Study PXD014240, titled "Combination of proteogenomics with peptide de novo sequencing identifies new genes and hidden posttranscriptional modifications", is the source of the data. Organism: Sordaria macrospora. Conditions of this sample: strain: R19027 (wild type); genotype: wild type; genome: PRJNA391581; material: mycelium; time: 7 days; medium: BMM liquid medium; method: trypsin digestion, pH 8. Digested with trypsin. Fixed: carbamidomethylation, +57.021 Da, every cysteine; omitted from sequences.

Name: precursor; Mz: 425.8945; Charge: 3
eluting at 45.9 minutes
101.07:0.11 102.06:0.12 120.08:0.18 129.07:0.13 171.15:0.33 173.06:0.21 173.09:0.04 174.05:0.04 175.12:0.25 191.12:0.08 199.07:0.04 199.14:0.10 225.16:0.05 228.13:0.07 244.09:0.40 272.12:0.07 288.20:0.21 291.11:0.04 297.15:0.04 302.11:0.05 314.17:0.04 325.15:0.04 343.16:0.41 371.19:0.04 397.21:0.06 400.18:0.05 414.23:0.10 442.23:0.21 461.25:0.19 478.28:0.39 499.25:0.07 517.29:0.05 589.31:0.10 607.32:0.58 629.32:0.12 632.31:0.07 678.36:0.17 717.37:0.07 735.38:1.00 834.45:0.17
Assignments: 834.45 = y6; 371.19 = b4; 442.23 = b5; 414.23 = a5; 102.06 = immonium E
Top hit: AVAEAMLEWKK (very weak) or PKESVAEMTKR (very weak)
Precursor neutral mass: 1274.662 Da